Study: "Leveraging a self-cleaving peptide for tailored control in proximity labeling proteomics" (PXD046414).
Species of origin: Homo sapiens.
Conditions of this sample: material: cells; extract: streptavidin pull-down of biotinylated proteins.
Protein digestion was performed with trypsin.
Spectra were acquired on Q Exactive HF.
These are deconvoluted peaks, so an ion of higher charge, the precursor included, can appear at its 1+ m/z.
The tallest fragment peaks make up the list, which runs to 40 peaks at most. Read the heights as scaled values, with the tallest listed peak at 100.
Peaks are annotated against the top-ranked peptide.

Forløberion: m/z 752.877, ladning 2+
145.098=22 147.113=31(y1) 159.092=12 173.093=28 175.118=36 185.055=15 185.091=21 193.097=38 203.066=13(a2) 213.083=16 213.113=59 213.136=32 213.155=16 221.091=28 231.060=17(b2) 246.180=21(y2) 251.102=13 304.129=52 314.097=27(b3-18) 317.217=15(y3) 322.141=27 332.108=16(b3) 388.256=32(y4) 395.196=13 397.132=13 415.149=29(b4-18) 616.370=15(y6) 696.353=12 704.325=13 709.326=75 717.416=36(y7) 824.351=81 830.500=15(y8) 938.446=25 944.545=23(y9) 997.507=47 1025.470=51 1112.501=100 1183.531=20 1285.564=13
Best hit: DDTTQNITEVAAVK (0.99)
Mods: none; Molecular formula: C62H105N17O26; Theoretical neutral mass: 1503.7417 Da; Bond coverage: 10 of 13; Taxon: Homo sapiens